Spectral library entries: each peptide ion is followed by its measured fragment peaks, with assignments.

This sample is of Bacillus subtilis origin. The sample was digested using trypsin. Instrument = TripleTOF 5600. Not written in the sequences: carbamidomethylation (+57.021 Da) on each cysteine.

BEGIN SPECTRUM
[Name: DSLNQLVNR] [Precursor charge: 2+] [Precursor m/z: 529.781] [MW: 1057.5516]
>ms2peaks
86.097 <100>[imm(L/I)] 86.107 <26> 110.070 <53> 129.106 <37> 136.072 <53> 147.113 <42> 158.089 <31> 159.088 <26> 175.074 <34>[a2] 175.121 <47>[y1]
183.114 <26> 203.062 <47>[b2] 225.173 <31> 226.102 <32> 239.108 <29> 243.102 <40> 253.123 <26> 254.126 <40> 255.103 <37> 270.139 <26>
272.133 <86>[y2-NH3] 288.122 <21> 289.167 <79>[y2] 297.151 <17> 298.139 <47>[b3-H2O] 315.155 <17> 322.132 <21> 324.176 <24> 339.166 <38> 356.196 <32>[internal LNQ]
362.172 <19> 371.204 <21>[y3-NH3] 388.223 <64>[y3] 388.249 <42> 501.303 <74> 501.318 <84>[y4] 554.344 <31> 595.296 <16> 612.343 <58>[y5-NH3] 614.319 <16>
629.360 <47> 629.419 <16> 675.362 <21> 685.318 <16> 698.350 <16> 708.375 <17> 712.407 <16> 726.395 <58>[y6-NH3] 743.400 <79> 743.427 <58>[y6]
744.362 <16> 757.376 <16> 856.507 <21>[y7] 859.560 <13> 939.400 <11> 953.514 <11> 954.508 <17>
END SPECTRUM
Confidence: confident